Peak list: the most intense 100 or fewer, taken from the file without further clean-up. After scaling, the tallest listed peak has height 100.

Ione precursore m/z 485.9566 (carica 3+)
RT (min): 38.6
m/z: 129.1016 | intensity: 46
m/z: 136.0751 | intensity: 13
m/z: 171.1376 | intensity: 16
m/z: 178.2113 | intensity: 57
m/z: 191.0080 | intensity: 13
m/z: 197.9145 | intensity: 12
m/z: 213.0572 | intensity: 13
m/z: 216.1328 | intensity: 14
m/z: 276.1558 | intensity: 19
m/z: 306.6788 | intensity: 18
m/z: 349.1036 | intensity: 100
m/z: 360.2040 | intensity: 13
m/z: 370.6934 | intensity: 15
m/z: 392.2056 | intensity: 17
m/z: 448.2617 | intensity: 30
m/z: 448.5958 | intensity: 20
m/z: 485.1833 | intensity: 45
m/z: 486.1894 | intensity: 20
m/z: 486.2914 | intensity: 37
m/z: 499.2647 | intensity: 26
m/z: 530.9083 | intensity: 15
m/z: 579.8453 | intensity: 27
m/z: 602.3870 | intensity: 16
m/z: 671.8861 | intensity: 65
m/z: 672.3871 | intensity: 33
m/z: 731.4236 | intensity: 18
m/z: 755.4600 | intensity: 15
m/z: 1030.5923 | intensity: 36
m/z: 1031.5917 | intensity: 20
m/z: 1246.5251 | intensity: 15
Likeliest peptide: IPSKWLESGVIVK, very high, 99%
Modified residues: none
Elemental formula: C69H114N16O18
Theoretical neutral mass: 1454.8497 Da
Matched intensity: 44%
Backbone bonds with an ion: 6 of 12
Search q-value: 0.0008
Organism: Mycolicibacterium smegmatis
Fragment ions: 129.1016 -> y1-H2O | 306.6788 -> b5++ | 448.2617 -> y12+++ | 448.5958 -> y12+++ isotope | 499.2647 -> PSKW internal | 579.8453 -> y10++ | 602.3870 -> y6 | 671.8861 -> y12++ | 672.3871 -> y12++ isotope | 731.4236 -> y7 | 1030.5923 -> y9 | 1031.5917 -> y9 isotope

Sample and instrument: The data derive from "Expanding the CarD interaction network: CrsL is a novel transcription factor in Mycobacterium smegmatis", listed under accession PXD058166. The sample material stems from Mycolicibacterium smegmatis. The sample: material: cells; genotype: wild type (untagged); time: stationary phase (24 h); medium: Middlebrook 7H9 with 0.2% glycerol and 0.05% Tween 80; extract: anti-FLAG immunoprecipitation eluate. Digestion of the proteins employed trypsin. Instrument: Orbitrap Fusion Lumos (fragmentation by HCD).